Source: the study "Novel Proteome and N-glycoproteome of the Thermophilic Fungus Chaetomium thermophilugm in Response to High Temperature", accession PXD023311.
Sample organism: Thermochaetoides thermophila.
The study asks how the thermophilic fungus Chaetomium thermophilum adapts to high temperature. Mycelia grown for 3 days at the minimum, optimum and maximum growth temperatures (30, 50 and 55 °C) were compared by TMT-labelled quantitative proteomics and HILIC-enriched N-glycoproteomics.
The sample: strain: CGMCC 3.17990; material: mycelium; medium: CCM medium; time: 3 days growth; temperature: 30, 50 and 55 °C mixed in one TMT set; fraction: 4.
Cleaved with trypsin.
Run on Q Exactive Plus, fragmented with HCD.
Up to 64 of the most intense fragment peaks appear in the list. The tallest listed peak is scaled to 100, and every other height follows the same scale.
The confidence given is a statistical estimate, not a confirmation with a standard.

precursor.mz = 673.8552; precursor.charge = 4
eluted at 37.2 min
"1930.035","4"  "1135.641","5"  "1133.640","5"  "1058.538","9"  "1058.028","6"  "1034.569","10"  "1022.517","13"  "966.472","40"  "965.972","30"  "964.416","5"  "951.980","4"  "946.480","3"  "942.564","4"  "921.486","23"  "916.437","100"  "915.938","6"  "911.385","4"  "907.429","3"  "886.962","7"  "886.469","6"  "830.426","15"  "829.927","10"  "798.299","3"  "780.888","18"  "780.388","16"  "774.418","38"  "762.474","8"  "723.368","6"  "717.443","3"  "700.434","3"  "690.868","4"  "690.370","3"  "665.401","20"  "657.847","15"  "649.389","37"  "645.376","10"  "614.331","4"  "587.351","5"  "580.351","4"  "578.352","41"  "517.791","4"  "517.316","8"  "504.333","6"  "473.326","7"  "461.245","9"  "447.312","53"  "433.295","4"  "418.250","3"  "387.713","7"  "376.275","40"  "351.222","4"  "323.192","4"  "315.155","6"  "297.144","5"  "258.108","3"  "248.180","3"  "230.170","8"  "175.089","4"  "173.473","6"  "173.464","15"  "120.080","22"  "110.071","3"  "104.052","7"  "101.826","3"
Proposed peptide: (tmt)-STVQEFLVNMSASADVLAMAK(tmt) + a sodium ion in place of a proton (+21.982 Da) (site open)
Probability: 90%
Protein's organism: Chaetomium thermophilum
Observed mass: 2691.392 Da
Peaks accounted for:
| m/z | ion |
|---|---|
| 104.052 | M immonium |
| 120.080 | F immonium |
| 230.170 | cleaved tag |
| 258.108 | internal QE |
| 376.275 | y1 |
| 418.250 | b2 |
| 447.312 | y2 |
| 517.316 | b3 |
| 578.352 | y3 |
| 614.331 | y10²⁺ |
| 645.376 | b4 |
| 649.389 | y4 |
| 657.847 | y11²⁺ |
| 723.368 | y12²⁺ |
| 762.474 | y5 |
| 774.418 | b5 |
| 780.388 | y13²⁺ |
| 780.888 | y13²⁺ 13C |
| 829.927 | y14²⁺ |
| 830.426 | y14²⁺ 13C |
| 886.469 | y15²⁺ |
| 921.486 | b6 |
| 1034.569 | b7 |
| 1133.640 | b8 |